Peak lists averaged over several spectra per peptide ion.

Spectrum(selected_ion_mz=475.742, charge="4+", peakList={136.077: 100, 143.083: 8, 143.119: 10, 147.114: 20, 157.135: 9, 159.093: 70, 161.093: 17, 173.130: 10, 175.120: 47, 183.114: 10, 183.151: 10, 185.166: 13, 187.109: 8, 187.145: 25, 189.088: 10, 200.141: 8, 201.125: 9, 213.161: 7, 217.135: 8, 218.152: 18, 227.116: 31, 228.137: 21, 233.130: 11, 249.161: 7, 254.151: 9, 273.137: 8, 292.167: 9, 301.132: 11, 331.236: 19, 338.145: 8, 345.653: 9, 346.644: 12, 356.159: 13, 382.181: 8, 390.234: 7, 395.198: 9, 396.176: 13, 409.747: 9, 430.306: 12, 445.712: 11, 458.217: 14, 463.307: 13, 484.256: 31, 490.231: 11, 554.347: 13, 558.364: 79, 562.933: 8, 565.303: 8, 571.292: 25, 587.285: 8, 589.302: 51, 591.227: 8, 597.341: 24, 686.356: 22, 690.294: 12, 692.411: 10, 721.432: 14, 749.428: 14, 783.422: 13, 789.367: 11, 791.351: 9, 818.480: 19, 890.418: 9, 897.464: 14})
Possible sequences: {"TSNHHDVVLNWLKEHA": "99%"}
Mods: none
Formula: C84H126N26O25
Bonds covered: 10 of 15
Source protein: Peroxiredoxin Bcp (bcp, P0AE52)
Residues: 141-156
Taxon: Escherichia coli
Residues the ladder does not order: T1-S2, N3-D6, H15-A16
Fragment matches: 159.09: W immonium | 161.09: a_2 | 189.09: b_2 | 227.12: y_2 | 338.15: y_3-H2O | 346.64: b_6++ | 356.16: y_3 | 396.18: b_7++ | 445.71: b_8++ | 484.26: y_4 | 597.34: y_5 | 783.42: y_6 | 791.35: b_7 | 890.42: b_8 | 897.46: y_7

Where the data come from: Sample organism: Escherichia coli. Fragmentation was carried out by HCD.